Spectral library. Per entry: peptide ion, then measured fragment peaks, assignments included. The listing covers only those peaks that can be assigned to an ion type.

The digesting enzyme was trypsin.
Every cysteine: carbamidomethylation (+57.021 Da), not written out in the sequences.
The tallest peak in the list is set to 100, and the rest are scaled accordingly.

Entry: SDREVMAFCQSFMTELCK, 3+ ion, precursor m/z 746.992
201.12 42 EV-CO internal
229.12 29 EV internal
289.10 21 CQ internal
307.14 42 y2
420.23 25 y3
549.27 18 y4
587.28 21 b5
650.32 42 y5
656.28 14 b11 2+
718.31 38 b6
761.36 22 a7
781.36 52 y6
789.35 93 b7
908.43 34 a8
928.42 49 y7
936.42 100 b8
1015.46 67 y8
1096.45 23 b9
1126.49 19 y9-NH3
1143.52 19 y9
1303.55 18 y10
Reliability: 99%

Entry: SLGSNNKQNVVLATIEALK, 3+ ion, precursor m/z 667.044
147.11 30 y1
173.09 19 AT internal
173.13 100 a2
197.13 14 TI-H2O internal
201.09 17 EA internal
201.12 38 b2
215.14 61 TI internal
243.13 25 IE internal
260.20 13 y2
331.23 16 y3
472.23 22 b9 2+
521.76 13 b10 2+
674.41 22 y6
728.43 56 y7-NH3
745.45 42 y7
858.53 63 y8
900.00 14 y17 2+
943.46 22 b9
957.61 41 y9
Reliability: 99%